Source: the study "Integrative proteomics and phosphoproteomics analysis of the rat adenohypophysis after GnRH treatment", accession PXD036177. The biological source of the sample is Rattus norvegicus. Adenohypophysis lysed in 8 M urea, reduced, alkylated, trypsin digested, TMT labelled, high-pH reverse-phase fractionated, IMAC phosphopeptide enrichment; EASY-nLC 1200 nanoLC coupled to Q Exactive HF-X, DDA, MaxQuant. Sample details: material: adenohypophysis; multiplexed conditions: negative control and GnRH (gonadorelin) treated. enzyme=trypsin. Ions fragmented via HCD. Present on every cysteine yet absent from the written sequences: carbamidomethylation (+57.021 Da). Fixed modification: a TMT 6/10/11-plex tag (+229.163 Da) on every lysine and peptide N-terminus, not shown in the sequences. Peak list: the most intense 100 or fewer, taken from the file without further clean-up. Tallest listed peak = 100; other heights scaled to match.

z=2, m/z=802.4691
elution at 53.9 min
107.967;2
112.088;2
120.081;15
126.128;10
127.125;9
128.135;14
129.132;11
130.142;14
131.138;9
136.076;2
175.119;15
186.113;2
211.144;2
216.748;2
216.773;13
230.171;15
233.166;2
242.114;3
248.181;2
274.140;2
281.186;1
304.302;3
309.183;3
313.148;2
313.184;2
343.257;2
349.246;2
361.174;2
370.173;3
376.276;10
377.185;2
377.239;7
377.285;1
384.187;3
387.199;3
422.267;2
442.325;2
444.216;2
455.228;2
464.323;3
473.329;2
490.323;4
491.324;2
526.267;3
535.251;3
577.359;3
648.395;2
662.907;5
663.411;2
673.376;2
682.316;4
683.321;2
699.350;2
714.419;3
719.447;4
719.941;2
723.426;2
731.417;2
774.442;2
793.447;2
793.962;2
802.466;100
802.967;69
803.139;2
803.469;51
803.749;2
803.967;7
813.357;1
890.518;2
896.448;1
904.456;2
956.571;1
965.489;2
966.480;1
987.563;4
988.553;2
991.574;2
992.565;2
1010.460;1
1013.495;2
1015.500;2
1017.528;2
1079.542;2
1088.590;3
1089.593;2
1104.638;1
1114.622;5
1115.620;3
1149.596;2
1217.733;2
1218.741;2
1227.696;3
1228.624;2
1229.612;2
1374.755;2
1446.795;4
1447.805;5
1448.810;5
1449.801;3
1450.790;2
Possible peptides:
- FISALETILPDR | 99%
Mods: only the fixed ones
Chemical formula: C71[13C]4H123N16[15N]O21
Theoretical neutral mass: 1602.9184 Da
Mass error: +3.3 ppm
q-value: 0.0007
Specificity: one end was not made by the enzyme
Annotated peaks: 112.088: imm. R-NH3; 120.081: imm. F; 126.128: tag reporter; 127.125: tag reporter; 128.135: tag reporter; 129.132: tag reporter; 130.142: tag reporter; 131.138: tag reporter; 175.119: y1; 230.171: tag ion; 349.246: a1; 370.173: y3-NH3; 377.239: b1; 387.199: y3; 490.323: b2; 491.324: b2 M+1; 577.359: b3; 648.395: b4; 714.419: y6; 793.447: precursor-H2O^2; 793.962: precursor-NH3^2; 802.466: precursor^2; 802.967: precursor^2 M+1; 803.469: precursor^2 M+2; 803.967: precursor^2 M+3; 890.518: b6; 991.574: b7; 1104.638: b8; 1114.622: y10; 1115.620: y10 M+1; 1217.733: b9; 1218.741: b9 M+1; 1227.696: y11